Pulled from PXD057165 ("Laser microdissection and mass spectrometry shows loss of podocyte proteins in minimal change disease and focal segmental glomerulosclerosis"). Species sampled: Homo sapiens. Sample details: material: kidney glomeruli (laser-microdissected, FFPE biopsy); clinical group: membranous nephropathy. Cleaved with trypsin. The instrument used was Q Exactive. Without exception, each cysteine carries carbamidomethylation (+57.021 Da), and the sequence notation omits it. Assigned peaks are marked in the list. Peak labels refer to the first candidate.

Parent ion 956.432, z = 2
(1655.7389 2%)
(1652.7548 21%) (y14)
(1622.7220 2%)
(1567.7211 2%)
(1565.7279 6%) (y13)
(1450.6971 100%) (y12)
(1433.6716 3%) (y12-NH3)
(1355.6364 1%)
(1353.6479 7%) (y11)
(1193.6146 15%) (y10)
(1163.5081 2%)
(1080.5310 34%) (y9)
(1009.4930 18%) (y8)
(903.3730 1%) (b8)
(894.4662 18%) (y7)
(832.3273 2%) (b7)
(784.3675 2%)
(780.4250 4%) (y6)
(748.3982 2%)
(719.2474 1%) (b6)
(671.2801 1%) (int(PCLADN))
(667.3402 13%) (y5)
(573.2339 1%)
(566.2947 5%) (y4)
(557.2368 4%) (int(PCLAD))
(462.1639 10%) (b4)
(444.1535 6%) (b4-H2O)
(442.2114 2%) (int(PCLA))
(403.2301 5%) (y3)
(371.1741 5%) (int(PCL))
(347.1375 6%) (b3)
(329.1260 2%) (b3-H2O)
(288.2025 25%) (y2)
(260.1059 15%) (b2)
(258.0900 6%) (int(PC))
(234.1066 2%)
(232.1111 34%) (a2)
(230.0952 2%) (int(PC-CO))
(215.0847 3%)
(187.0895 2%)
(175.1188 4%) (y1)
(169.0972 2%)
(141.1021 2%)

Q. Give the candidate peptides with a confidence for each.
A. CVSDPCLADNITYDIR 99%

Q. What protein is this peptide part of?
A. Protein kinase C-binding protein NELL1 (NELL1, Q92832), residues 749 to 764.

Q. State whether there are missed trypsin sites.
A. Missed cleavages: none.